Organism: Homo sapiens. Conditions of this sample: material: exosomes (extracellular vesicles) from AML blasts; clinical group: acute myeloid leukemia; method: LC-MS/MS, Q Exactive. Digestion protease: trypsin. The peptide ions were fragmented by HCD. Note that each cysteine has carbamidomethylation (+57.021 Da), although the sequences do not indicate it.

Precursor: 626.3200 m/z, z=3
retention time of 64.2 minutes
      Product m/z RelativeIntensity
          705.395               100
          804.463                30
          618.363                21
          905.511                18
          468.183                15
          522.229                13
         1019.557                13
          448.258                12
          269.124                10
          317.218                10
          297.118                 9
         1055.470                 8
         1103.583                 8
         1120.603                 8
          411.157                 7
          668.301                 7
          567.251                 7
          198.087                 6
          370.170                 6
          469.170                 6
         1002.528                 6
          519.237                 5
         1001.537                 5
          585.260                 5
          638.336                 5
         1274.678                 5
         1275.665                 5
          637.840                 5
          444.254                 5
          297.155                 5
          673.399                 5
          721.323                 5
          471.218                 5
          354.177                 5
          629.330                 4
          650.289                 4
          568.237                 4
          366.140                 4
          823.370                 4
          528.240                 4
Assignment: EGGANGVTATNTVSGLMGLK
How sure: 90%
Elemental formula: C77H133N23O29S
Theoretical neutral mass: 1875.9360 Da
Share of listed intensity explained: 79%
Organism: Homo sapiens
Observed mass: 1875.938 Da
Order not fixed by the main ion series: E1-V7, T8-A9, G15-L16, G18-K20
Peak labels: 705.395 is y7+, 804.463 is y8+, 618.363 is y6+, 905.511 is y9+, 468.183 is b6-H2O+, 1019.557 is y10+, 448.258 is y4+, 317.218 is y3+, 297.118 is b4-H2O+, 1055.470 is b12-H2O+, 1103.583 is y11-NH3+, 1120.603 is y11+, 411.157 is b5-H2O+, 668.301 is b8-H2O+, 567.251 is b7-H2O+, 469.170 is b6-NH3+, 1002.528 is y10-NH3+, 1001.537 is y10-H2O+, 585.260 is b7+, 638.336 is y13-NH3++, 1274.678 is y13-H2O+, 1275.665 is y13-NH3+, 637.840 is y13-H2O++, 444.254 is y9-H2O++, 568.237 is b7-NH3+